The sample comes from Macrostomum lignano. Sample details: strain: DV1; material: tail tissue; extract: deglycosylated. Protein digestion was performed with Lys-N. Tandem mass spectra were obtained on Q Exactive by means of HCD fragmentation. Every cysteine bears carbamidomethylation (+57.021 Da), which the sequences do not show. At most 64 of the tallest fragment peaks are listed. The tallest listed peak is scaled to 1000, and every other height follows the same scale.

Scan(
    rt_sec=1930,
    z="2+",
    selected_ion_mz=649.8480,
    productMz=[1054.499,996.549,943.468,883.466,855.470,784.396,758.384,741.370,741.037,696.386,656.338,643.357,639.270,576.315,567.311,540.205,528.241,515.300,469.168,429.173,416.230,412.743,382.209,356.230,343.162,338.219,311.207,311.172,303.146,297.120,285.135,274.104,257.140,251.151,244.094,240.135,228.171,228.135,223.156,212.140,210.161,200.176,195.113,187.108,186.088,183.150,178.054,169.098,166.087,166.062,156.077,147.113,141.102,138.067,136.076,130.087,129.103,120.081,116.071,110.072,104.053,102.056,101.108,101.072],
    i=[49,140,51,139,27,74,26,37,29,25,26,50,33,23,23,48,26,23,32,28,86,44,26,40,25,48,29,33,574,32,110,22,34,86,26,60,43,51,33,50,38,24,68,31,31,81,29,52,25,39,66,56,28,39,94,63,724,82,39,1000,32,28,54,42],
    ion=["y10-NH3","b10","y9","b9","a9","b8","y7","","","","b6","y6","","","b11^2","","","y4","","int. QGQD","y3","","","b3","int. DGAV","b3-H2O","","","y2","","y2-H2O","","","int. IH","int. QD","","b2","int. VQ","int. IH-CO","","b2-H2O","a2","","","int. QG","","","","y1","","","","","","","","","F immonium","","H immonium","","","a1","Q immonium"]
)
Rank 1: KVQGQDGAVIHF
Posterior probability: 0.99
Close rivals: none close
PTMs: none
Elemental formula: C58H91N17O17
Calculated mass: 1297.6779 Da
Error: +2.7 ppm
Share of listed intensity explained: 60%
Backbone bonds with an ion: 8 of 11
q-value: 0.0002